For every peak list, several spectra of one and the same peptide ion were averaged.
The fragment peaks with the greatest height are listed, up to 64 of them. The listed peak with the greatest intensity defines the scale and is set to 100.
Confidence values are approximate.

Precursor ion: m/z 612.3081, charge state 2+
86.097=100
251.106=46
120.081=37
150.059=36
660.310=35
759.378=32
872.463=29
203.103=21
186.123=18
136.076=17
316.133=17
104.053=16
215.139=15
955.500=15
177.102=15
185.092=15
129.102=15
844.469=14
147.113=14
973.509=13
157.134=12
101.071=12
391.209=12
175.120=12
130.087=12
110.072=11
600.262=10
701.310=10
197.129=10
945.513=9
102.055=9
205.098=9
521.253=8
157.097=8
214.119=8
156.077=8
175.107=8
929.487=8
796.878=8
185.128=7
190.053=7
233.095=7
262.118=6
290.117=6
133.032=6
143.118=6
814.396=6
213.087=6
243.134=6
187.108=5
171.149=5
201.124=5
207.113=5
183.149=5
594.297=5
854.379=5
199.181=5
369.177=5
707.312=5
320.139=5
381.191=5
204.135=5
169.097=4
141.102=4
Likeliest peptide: AYRPGDVLTTM
How sure: near certain
Could also be: none
PTMs: none | Formula: C53H86N14O17S | Calculated mass: 1222.6016 Da | Explained intensity: 55% | Source protein: Cytosol aminopeptidase (pepA, P68767) | Location: 331-341
What each peak is: 86.097 (immonium L/I); 104.053 (immonium M); 136.076 (immonium Y); 150.059 (y1); 175.107 (int. TT-CO); 185.092 (int. TT-H2O); 197.129 (int. LT-H2O); 203.103 (int. TT); 207.113 (a2); 215.139 (int. LT); 233.095 (y2-H2O); 251.106 (y2); 369.177 (int. PGDV); 391.209 (b3); 660.310 (b6); 759.378 (b7); 844.469 (a8); 872.463 (b8); 945.513 (a9); 955.500 (b9-H2O); 973.509 (b9)

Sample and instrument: Material from Escherichia coli was analysed. The technique used to fragment the peptides was HCD.